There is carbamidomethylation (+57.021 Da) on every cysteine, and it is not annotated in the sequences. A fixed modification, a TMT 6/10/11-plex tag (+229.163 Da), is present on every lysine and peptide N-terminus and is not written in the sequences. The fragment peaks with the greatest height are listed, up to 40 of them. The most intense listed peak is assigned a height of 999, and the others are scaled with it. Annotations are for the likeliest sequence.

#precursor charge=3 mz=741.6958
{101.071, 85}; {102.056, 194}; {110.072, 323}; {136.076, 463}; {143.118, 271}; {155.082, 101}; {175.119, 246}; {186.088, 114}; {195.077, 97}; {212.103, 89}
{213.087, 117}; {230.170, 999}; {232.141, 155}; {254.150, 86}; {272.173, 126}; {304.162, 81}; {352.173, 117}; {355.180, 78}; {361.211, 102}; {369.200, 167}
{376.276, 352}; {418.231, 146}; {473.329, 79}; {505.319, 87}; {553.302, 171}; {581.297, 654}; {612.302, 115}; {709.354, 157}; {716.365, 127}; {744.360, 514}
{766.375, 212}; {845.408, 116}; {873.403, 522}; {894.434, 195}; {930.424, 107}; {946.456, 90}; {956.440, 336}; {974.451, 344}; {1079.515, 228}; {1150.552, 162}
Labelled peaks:
ion	m/z
y1	175.119
y2	232.141
y3	369.200
y5	612.302
y6	709.354
y6++	355.180
y7	766.375
y9	894.434
y12	1079.515
y13	1150.552
b1	361.211
b2	418.231
b3	581.297
b4	744.360
b5	873.403
b6	974.451
y3-NH3	352.173
b6-H2O	956.440
a3	553.302
a4	716.365
a5	845.408
a6	946.456
GP internal	155.082
AGG internal	186.088
GPG internal	212.103
Imm-E	102.056
Imm-H	110.072
Imm-Y	136.076
cleaved tag	230.170
Hits:
- MGYYETVAGGAGAGPGWHGR (prob. 99%)
Elemental formula: C96[13C]4H144N27[15N]O28S; Mass error: +5.6 ppm; Intensity explained: 83%; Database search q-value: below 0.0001; Species: Mus musculus; Precursor neutral mass: 2222.066 Da; Order not fixed by the main ion series: G9-A11, G12-A13, G16-W17

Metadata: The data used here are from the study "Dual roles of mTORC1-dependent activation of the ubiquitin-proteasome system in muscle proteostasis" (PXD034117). The sample was sourced from Mus musculus. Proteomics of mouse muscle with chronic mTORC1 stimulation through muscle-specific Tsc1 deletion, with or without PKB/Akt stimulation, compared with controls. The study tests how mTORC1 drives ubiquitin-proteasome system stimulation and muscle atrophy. Sample conditions: material: skeletal muscle. Cleavage enzyme: trypsin. Instrument: Q Exactive HF.